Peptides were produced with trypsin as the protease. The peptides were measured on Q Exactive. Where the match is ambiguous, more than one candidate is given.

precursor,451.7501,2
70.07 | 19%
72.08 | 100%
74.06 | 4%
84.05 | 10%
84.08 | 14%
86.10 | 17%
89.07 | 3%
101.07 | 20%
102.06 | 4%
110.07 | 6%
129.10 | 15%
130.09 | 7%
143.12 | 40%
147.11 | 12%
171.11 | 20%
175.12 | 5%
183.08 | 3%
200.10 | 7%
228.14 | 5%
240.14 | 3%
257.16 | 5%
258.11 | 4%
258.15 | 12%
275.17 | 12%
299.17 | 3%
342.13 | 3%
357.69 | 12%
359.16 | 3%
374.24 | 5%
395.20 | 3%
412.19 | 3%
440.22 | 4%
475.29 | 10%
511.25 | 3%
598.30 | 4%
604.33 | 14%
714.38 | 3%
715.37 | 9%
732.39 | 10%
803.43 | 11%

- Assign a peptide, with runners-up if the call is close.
  VAQETVQK
Confidence: confident, 99%

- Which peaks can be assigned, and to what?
  147.11	y1 +K
275.17	y2 +Q
374.24	y3 +V
475.29	y4 +T
604.33	y5 +E
732.39	y6 +Q
803.43	y7 +A
171.11	b2 +VA
299.17	b3 +Q
129.10	y1-18
130.09	y1-17
257.16	y2-18
258.15	y2-17
714.38	y6-18
715.37	y6-17
357.69	y6-18(2+)
511.25	b5-18
143.12	a2
200.10	int. AQ
228.14	int. VQ
258.11	int. QE
359.16	int. QET
72.08	V immonium
74.06	T immonium
84.05	E-18 immonium
84.08	K-17 immonium
101.07	Q immonium
102.06	E immonium

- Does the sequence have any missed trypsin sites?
  Missed cleavages: none.

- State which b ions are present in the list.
  b2 and b3.

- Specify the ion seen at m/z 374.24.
  The peak at m/z 374.24 comes from y3, that is, the last 3 residues (VQK), charge 1+.

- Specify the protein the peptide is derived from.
  Phosphoribosylglycinamide formyltransferase (FG08429.1, I1RVY2, Gibberella zeae), residues 215 to 222.